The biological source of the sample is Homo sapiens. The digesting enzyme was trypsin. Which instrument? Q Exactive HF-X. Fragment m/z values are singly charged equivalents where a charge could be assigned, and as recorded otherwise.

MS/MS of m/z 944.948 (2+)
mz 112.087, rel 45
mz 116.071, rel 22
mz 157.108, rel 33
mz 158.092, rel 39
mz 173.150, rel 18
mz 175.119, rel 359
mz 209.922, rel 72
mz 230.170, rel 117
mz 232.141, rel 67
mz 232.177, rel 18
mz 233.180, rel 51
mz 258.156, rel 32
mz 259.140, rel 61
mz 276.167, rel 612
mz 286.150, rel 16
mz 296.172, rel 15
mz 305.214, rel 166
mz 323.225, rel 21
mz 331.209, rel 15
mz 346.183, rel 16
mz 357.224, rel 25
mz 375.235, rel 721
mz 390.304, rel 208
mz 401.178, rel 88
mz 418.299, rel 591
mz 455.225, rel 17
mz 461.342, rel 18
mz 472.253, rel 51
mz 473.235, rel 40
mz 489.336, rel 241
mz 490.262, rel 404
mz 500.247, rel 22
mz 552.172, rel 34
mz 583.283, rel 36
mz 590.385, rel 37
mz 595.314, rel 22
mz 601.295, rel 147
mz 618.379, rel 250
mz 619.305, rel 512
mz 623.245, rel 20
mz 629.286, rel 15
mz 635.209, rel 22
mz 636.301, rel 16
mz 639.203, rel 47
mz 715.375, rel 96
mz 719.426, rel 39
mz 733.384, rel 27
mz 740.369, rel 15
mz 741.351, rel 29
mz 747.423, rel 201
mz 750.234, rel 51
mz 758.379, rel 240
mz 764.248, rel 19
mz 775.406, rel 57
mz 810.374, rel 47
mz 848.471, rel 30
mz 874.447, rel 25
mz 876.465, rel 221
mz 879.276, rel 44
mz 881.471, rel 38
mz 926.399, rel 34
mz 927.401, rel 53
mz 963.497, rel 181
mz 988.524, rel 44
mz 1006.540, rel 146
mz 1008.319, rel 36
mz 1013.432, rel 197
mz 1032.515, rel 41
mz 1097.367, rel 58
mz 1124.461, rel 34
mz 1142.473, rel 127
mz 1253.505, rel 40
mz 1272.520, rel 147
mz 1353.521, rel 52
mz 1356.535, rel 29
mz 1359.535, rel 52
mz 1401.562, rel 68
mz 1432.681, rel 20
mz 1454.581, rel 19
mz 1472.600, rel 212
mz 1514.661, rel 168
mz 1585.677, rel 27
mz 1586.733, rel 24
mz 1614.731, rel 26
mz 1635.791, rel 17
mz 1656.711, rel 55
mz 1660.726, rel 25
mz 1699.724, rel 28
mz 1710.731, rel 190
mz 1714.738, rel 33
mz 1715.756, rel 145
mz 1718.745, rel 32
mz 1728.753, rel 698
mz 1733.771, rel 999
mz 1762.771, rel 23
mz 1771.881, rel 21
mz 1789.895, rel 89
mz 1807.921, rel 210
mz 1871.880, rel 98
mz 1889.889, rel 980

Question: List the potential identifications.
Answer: [+304.2071]-LAEEESC[+47.9847]REDVTR
Confidence: 90%

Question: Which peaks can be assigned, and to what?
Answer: 375.235 is y3, 276.167 is y2, 418.299 is b1, 619.305 is y5, 490.262 is y4, 175.119 is y1, 618.379 is b3, 489.336 is b2, 758.379 is y6-NH3, 876.465 is b5, 390.304 is a1, 747.423 is b4, 1013.432 is y8, 963.497 is b6, 1514.661 is b10, 305.214 is intact tag, 601.295 is y5-H2O, 1142.473 is y9, 401.178 is internal RED, 259.140 is y2-NH3, 775.406 is y6, 472.253 is y4-H2O, 112.087 is immonium R-NH3, 473.235 is y4-NH3, 1253.505 is y10-H2O, 158.092 is y1-NH3, 719.426 is a4, 590.385 is a3, 926.399 is y7, 552.172 is internal C[+47.9847]RED, 1124.461 is y9-H2O, 157.108 is y1-H2O, 258.156 is y2-H2O, 848.471 is a5, 357.224 is y3-H2O, 500.247 is internal REDV, 1454.581 is y12-NH3, 461.342 is a2, 286.150 is internal RE

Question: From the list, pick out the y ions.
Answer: y1, y2, y3, y4, y5, y6, y7, y8 and y9.

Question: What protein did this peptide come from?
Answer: Golgi apparatus protein 1 (GLG1, Q92896), residues 112 to 124.

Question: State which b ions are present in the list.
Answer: b1, b2, b3, b4, b5, b6 and b10.